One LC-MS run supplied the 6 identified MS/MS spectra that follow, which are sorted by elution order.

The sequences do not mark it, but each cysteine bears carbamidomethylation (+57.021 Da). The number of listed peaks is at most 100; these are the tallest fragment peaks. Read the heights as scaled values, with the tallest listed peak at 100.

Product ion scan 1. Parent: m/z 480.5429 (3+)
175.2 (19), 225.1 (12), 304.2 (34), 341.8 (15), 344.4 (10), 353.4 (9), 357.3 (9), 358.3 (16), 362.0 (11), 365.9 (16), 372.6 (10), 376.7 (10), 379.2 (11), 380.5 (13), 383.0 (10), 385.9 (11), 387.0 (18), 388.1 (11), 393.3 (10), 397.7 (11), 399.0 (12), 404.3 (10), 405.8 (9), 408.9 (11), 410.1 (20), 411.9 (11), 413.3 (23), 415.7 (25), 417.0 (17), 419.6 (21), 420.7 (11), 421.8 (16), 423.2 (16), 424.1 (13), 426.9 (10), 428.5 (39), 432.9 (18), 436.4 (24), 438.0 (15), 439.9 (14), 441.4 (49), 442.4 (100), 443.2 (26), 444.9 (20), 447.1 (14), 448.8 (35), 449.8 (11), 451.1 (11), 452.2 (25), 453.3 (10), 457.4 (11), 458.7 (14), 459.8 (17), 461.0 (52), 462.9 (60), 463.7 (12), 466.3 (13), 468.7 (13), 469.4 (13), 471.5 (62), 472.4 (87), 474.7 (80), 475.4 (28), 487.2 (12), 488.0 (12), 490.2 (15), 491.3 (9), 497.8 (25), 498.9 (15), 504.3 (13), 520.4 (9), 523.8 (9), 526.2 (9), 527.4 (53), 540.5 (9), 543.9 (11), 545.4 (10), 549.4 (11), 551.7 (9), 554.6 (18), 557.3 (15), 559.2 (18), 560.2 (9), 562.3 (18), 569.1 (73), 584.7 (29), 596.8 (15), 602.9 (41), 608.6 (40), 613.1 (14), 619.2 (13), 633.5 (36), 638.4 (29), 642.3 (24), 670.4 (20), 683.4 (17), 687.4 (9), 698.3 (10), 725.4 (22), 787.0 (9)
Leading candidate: DRDGDRYEEER - 99%
Cleavages seen: 9 of 10; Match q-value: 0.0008; Order taken from the database: G4-D5
Labelled peaks: 442.4 [y10+++]; 474.7 [p-H2O+++]; 569.1 [b9++]; 527.4 [y8++]; 441.4 [y6++]; 633.5 [b10++]; 304.2 [y2]; 584.7 [y9++]; 725.4 [y5]; 175.2 [y1]; 559.2 [b5]; 387.0 [b3]; 562.3 [y4]; 358.3 [b6++]; 439.9 [b7++]; 504.3 [b8++]; 560.2 [b5 isotope]

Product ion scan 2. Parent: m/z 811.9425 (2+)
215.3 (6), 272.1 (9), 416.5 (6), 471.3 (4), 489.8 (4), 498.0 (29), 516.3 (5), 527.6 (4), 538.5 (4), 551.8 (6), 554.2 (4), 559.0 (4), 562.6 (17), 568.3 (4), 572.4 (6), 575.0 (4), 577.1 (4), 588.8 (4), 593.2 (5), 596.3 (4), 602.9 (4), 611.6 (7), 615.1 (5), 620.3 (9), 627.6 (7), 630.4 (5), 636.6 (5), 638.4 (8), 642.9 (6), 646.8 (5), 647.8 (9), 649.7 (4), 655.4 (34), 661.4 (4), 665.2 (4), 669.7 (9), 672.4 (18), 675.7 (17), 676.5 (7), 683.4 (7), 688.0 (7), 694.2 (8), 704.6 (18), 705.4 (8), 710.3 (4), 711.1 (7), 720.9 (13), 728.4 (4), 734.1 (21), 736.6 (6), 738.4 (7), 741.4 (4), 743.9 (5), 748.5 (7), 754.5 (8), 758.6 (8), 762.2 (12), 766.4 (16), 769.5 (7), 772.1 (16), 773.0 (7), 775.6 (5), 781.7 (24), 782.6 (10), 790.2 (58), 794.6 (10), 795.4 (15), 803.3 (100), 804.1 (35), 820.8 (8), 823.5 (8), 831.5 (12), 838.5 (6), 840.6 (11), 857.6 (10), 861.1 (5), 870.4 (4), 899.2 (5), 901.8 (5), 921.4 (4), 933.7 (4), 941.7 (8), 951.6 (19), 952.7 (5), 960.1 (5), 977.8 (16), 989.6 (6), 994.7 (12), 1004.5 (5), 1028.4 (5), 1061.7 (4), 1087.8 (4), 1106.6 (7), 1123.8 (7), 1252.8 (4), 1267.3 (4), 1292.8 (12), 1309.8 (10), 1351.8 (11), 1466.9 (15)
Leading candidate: TLVGEEHGKPFRPR - 99%
Cleavages seen: 9 of 13; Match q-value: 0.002; Order taken from the database: T1-L2, P10-R12, P13-R14
Labelled peaks: 803.3 [p-H2O++]; 655.4 [y11++]; 498.0 [y8++]; 951.6 [b9]; 672.4 [y5]; 562.6 [y9++]; 766.4 [b7]; 994.7 [y8]; 1292.8 [y11-NH3]; 1351.8 [b12]; 840.6 [y7-NH3]; 1309.8 [y11]; 857.6 [y7]; 272.1 [y2]; 823.5 [b8]; 1123.8 [y9]; 738.4 [a7]; 1106.6 [y9-NH3]; 215.3 [b2]; 952.7 [b9 isotope]; 1252.8 [y10]

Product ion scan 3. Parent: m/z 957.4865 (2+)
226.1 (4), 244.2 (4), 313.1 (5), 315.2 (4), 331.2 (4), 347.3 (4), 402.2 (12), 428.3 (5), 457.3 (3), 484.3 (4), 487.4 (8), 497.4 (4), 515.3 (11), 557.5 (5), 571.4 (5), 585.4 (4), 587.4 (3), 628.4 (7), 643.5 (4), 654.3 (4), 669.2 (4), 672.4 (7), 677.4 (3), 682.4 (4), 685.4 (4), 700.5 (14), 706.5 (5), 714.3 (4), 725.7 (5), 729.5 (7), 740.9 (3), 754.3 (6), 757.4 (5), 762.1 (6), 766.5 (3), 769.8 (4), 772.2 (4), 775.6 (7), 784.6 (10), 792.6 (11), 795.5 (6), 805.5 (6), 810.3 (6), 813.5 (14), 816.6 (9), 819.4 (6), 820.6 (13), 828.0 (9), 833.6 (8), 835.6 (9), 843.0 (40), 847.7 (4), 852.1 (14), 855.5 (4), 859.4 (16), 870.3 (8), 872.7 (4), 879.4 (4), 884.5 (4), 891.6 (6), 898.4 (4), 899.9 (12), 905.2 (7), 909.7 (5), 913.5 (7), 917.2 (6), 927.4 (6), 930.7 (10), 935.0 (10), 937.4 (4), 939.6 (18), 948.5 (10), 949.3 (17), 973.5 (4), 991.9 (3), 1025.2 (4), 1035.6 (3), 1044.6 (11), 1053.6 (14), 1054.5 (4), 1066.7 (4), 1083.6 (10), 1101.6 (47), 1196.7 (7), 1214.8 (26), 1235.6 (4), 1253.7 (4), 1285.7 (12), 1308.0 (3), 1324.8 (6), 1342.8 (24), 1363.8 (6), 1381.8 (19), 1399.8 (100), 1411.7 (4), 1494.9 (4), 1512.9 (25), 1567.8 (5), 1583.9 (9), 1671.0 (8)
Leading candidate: DKSAIGGAIGNNSTGSHSLK - 99%
Cleavages seen: 17 of 19; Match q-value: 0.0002; Order taken from the database: D1-K2, L19-K20
Labelled peaks: 1399.8 [y15]; 1101.6 [y11]; 1214.8 [y12]; 1512.9 [y16]; 1342.8 [y14]; 1381.8 [y15-H2O]; 700.5 [b8]; 813.5 [b9]; 402.2 [b4]; 1285.7 [y13]; 515.3 [b5]; 792.6 [y17++]; 1044.6 [y10]; 948.5 [p-H2O++]; 1083.6 [y11-H2O]; 784.6 [b17++]; 930.7 [y9]; 1583.9 [y17]; 828.0 [b18++]; 816.6 [y8]; 487.4 [a5]; 1671.0 [y18]; 913.5 [y9-NH3]; 628.4 [y6]; 729.5 [y7]; 1196.7 [y12-H2O]; 795.5 [b9-H2O]; 1324.8 [y14-H2O]; 1567.8 [b17]; 571.4 [y5]; 484.3 [y4]; 682.4 [b8-H2O]; 1494.9 [y16-H2O]; 244.2 [b2]; 497.4 [b5-H2O]; 347.3 [y3]; 331.2 [b3]; 643.5 [y13++]

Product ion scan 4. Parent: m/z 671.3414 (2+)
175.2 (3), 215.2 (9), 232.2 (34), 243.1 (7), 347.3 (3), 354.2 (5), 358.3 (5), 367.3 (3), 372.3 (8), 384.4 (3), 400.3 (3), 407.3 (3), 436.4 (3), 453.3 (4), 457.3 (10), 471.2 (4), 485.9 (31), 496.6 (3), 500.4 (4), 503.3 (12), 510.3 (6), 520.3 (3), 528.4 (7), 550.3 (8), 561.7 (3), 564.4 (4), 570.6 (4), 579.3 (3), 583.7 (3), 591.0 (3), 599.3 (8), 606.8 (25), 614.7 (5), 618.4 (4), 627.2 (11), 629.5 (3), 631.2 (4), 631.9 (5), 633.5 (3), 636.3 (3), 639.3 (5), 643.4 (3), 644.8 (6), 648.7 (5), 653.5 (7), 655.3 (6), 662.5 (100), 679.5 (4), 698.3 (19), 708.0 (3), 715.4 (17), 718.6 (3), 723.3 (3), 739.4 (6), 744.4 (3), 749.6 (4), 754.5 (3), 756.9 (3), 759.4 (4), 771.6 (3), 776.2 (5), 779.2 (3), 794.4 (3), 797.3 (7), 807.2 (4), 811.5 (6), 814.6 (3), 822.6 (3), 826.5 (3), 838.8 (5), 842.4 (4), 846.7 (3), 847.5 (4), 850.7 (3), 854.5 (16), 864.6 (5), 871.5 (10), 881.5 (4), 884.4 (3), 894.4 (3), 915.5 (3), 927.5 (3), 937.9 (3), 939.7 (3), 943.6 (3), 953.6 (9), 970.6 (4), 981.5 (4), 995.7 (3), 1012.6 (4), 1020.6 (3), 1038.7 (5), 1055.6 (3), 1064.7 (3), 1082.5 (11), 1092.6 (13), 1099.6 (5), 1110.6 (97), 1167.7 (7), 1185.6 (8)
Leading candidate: EIEVGVPDRDGR - 99%
Cleavages seen: 11 of 11; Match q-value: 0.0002; Order taken from the database: none
Labelled peaks: 662.5 [p-H2O++]; 1110.6 [b10]; 232.2 [y2]; 485.9 [y9++]; 606.8 [y11++]; 698.3 [y6-NH3]; 715.4 [y6]; 854.5 [y8-NH3]; 1092.6 [b10-H2O]; 503.3 [y4]; 627.2 [b6]; 1082.5 [y10-NH3 or a10]; 871.5 [y8]; 215.2 [a2 or y2-NH3]; 953.6 [y9-NH3]; 599.3 [a6]; 372.3 [b3]; 1167.7 [b11]; 528.4 [b5]; 243.1 [b2]; 510.3 [b5-H2O]; 1099.6 [y10]; 354.2 [b3-H2O]; 453.3 [b4-H2O]; 500.4 [a5]; 618.4 [y5]; 347.3 [y3]; 175.2 [y1]; 995.7 [b9]

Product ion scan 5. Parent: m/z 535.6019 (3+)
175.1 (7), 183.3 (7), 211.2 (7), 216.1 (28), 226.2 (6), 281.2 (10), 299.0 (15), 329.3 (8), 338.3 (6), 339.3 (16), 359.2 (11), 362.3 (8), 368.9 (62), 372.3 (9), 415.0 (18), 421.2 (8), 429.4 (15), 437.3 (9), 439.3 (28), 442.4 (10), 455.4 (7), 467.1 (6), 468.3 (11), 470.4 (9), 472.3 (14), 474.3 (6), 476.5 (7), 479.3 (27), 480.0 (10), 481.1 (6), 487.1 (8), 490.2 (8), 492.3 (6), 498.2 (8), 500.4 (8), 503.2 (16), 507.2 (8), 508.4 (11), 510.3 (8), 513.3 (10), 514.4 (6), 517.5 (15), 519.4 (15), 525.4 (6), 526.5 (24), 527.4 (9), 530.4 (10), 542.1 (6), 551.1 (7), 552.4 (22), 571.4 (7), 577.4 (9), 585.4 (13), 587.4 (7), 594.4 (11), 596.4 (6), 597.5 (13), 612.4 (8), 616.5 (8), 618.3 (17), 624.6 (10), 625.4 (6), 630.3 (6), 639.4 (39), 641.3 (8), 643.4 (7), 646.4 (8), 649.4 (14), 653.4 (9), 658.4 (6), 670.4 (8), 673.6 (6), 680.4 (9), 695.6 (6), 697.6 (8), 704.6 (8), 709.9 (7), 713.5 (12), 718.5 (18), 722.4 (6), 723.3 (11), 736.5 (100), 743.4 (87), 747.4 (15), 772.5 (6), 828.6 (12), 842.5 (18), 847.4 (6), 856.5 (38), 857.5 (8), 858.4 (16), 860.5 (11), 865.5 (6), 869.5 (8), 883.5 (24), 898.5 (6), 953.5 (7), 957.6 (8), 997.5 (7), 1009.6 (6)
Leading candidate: GAPLQEGSEPSITYR - 99%
Cleavages seen: 11 of 14; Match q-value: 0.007; Order taken from the database: G1-P3, Q5-E6
Labelled peaks: 736.5 [y6]; 368.9 [y6++]; 639.4 [y5]; 439.3 [y3]; 552.4 [y4]; 718.5 [y6-H2O]; 339.3 [b4]; 653.4 [b7]; 869.5 [b9]; 421.2 [y3-H2O]; 175.1 [y1]; 865.5 [y7]; 596.4 [b6]; 338.3 [y2]; 1009.6 [y9]; 226.2 [b3]; 847.4 [y7-H2O]

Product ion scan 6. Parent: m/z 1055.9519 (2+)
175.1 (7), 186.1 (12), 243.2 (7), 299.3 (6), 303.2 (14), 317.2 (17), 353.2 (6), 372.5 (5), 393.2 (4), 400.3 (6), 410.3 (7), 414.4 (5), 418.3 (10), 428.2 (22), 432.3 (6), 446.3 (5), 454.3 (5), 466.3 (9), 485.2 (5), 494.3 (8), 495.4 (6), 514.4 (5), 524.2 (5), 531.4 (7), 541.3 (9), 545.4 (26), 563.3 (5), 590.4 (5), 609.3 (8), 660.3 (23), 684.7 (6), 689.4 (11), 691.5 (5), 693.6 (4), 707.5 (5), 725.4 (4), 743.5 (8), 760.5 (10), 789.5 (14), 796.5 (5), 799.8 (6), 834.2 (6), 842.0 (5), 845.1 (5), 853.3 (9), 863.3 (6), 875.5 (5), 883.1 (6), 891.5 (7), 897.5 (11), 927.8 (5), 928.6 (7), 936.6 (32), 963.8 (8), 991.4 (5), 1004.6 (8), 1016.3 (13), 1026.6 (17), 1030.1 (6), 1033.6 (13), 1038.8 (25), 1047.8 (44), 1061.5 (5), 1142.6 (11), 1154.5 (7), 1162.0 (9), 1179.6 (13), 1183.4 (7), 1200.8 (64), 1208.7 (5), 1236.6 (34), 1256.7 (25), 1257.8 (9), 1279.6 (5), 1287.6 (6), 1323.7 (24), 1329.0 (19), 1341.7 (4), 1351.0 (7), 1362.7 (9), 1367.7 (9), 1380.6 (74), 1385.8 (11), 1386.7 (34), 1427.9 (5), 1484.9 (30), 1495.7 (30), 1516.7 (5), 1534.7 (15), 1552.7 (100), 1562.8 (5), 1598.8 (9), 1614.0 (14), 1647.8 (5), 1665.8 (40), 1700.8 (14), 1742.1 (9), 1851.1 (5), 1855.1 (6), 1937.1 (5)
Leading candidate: EMGQLGDGSGQDFEDLEQR - 99%
Cleavages seen: 15 of 18; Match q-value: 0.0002; Order taken from the database: E1-G3, Q11-D12
Labelled peaks: 1552.7 [y14]; 1380.6 [y12]; 1665.8 [y15]; 1236.6 [y10]; 936.6 [y7]; 1495.7 [y13]; 545.4 [y4]; 1323.7 [y11]; 660.3 [y5]; 428.2 [b4-H2O]; 1534.7 [y14-H2O]; 789.5 [y6]; 303.2 [y2]; 1179.6 [y9]; 1033.6 [y8-H2O]; 897.5 [y16++]; 418.3 [a4]; 760.5 [a8]; 541.3 [b5-H2O]; 1362.7 [y12-H2O]; 243.2 [b2-H2O]; 175.1 [y1]; 531.4 [a5]; 432.3 [y3]; 446.3 [b4]; 1647.8 [y15-H2O]; 875.5 [b9]; 590.4 [y9++]

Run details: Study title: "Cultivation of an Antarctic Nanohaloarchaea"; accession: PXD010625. Sample details: run type: fraction series; organism: Candidatus Nanohaloarchaeum antarcticus with Halorubrum lacusprofundi (enrichment co-culture); material: cells (whole cell protein extract); extract: SDS-PAGE gel slice, in-gel trypsin digest; fraction: gel slice 95-175 kDa. For digestion, trypsin was used. Instrument = Orbitrap Fusion Lumos. Fragment masses are of low resolution, good to about 0.5 m/z.